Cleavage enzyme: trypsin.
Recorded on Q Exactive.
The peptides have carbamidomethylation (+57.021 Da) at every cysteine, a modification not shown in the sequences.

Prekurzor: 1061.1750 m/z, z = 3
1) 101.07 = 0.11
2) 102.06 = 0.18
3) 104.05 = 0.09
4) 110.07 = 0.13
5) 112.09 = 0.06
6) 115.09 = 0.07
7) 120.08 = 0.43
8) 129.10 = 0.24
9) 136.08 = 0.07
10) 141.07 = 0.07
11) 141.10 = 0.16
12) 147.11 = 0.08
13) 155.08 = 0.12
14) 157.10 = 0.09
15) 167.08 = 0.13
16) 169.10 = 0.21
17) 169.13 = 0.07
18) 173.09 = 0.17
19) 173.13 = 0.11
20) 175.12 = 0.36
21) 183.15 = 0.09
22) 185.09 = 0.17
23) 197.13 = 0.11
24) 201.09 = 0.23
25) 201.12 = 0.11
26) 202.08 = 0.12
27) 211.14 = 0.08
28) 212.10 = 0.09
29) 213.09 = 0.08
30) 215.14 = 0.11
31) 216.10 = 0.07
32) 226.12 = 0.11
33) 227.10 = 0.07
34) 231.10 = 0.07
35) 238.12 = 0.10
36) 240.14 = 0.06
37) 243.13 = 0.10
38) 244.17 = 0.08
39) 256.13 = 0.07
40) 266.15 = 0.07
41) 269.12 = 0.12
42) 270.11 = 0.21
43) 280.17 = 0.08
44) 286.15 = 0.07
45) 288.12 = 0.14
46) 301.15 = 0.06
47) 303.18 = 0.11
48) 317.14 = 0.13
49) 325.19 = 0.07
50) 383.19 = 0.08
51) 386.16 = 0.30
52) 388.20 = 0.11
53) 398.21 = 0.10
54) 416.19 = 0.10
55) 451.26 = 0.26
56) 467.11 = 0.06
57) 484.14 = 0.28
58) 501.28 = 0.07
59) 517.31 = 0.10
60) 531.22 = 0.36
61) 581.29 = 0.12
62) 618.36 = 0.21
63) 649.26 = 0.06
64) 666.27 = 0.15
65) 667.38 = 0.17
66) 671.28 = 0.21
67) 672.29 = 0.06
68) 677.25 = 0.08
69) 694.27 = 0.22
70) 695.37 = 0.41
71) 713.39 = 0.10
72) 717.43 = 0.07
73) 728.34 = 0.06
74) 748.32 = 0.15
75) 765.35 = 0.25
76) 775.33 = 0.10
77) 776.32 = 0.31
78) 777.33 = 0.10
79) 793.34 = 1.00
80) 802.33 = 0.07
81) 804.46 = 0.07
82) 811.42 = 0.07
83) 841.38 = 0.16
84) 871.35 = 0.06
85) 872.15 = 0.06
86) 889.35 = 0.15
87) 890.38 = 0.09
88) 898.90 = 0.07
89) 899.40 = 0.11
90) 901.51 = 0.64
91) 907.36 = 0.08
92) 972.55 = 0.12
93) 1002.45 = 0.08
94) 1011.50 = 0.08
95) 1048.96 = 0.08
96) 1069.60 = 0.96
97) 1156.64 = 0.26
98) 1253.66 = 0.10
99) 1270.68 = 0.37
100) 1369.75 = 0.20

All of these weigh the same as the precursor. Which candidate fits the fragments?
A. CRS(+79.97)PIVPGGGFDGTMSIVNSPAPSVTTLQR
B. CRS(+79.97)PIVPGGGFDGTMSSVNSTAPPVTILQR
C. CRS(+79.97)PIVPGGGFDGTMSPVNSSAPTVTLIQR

Choose A, CRS(+79.97)PIVPGGGFDGTMSIVNSPAPSVTTLQR. Matched b and y ions by option: 17 for A, 7 for B and 9 for C.

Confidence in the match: 0.99
Peak annotations: {"immonium Q": 101.07, "immonium M": 104.05, "immonium R-NH3": 112.09, "immonium F": 120.08, "int(PA-CO)": 141.10, "int(PG)": 155.08, "int(SP-CO)": 157.10, "int(SP-H2O)": 167.08, "int(PA)": 169.10, "int(VP-CO)": 169.13, "int(SI-CO)": 173.13, "y1": 175.12, "int(PI-CO)": 183.15, "int(SP)": 185.09, "int(VP)": 197.13, "int(SI)": 201.12, "int(NS)": 202.08, "int(PI)": 211.14, "int(PGG)": 212.10, "int(TL)": 215.14, "int(SPA-H2O)": 238.12, "int(SPA)": 256.13, "int(PAP)": 266.15, "int(PGGG)": 269.12, "y2-NH3": 286.15, "int(VNS)": 301.15, "y2": 303.18, "b2": 317.14, "b3-H3PO4": 386.16, "int(PGGGF)": 416.19, "y8 2+": 451.26, "b3-NH3": 467.11, "b3": 484.14, "y4": 517.31, "int(PGGGFD)": 531.22, "y5": 618.36, "b5-NH3": 677.25, "b5": 694.27, "b6-H3PO4": 695.37, "y6": 717.43, "a6": 765.35, "b6-H2O": 775.33, "b6-NH3": 776.32, "b6": 793.34, "y7": 804.46, "y8": 901.51, "y9": 972.55, "y10": 1069.60, "y11": 1156.64, "y12-NH3": 1253.66, "y12": 1270.68, "y13": 1369.75}